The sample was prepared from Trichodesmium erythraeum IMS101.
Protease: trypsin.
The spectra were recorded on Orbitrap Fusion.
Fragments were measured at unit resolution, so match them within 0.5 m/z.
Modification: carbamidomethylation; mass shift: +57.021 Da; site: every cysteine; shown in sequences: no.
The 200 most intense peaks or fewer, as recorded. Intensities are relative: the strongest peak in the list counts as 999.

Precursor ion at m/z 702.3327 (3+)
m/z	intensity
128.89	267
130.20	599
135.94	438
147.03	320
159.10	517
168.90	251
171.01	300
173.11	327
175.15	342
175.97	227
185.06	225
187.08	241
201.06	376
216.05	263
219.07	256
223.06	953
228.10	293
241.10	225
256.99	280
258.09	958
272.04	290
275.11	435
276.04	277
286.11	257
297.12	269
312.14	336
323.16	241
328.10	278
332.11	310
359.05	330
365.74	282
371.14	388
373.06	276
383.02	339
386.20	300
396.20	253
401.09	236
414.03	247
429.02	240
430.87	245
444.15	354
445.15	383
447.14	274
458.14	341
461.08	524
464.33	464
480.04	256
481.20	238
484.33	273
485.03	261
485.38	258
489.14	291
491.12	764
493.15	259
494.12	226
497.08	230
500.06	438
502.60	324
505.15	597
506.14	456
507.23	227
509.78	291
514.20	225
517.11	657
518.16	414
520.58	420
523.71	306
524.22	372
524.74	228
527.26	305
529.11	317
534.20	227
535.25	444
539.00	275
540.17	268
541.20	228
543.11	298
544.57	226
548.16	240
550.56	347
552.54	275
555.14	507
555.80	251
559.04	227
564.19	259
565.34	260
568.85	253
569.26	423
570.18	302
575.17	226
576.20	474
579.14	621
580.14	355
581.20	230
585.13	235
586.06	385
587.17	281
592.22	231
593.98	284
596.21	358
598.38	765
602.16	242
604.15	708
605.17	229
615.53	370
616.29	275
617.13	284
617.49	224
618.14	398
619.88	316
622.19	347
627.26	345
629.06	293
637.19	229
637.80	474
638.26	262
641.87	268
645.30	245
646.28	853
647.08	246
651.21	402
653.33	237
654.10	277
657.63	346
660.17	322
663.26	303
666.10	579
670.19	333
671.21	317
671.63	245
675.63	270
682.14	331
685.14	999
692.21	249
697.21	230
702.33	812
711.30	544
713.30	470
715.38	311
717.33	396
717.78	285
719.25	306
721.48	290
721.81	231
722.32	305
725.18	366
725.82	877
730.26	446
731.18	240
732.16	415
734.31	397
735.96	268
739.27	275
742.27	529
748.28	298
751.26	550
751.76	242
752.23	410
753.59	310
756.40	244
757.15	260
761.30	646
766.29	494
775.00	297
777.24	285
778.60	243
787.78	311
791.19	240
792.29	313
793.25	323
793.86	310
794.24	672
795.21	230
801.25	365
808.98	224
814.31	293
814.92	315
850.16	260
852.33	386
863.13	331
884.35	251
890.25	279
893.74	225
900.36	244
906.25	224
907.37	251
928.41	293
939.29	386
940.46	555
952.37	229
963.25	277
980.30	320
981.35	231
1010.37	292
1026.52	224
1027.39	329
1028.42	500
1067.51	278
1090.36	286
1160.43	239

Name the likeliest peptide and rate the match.
SYNDKGEWVSSTFVTEQK, almost certain

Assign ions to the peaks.
  135.94 imm. Y
  147.03 y1
  159.10 imm. W
  223.06 a2
  275.11 y2
  480.04 b4
  505.15 y4
  604.15 y5
  605.17 y5 M+1
  627.26 b11(2+)
  751.26 y6
  794.24 b7
  795.21 b7 M+1
  852.33 y7
  939.29 y8
  980.30 b8 or b17(2+)
  1026.52 y9